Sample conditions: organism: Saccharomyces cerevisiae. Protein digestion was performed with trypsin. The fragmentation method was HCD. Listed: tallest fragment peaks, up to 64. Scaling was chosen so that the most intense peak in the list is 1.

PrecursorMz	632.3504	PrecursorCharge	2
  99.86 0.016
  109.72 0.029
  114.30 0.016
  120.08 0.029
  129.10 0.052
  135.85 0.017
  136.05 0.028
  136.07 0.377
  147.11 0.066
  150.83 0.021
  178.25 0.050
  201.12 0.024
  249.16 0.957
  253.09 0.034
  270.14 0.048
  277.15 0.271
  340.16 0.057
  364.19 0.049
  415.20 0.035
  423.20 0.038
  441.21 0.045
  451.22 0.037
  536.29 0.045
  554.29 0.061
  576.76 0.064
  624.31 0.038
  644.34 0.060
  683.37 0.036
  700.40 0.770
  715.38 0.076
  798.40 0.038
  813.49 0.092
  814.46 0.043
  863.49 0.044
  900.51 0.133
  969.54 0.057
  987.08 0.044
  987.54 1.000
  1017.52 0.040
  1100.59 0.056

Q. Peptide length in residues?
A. Length: 11 residues.

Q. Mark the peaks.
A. 129.10 -> y1-H2O+, 136.07 -> Y immonium, 147.11 -> y1+, 201.12 -> int(IS), 249.16 -> a2+, 277.15 -> b2+, 340.16 -> int(PNQ), 364.19 -> b3+, 441.21 -> int(PNQT), 451.22 -> b4+, 554.29 -> int(PNQTL), 683.37 -> y6-NH3+, 700.40 -> y6+, 813.49 -> y7+, 900.51 -> y8+, 969.54 -> y9-H2O+, 987.54 -> y9+

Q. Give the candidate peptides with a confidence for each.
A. YISSLPNQTLK
Match probability: 99%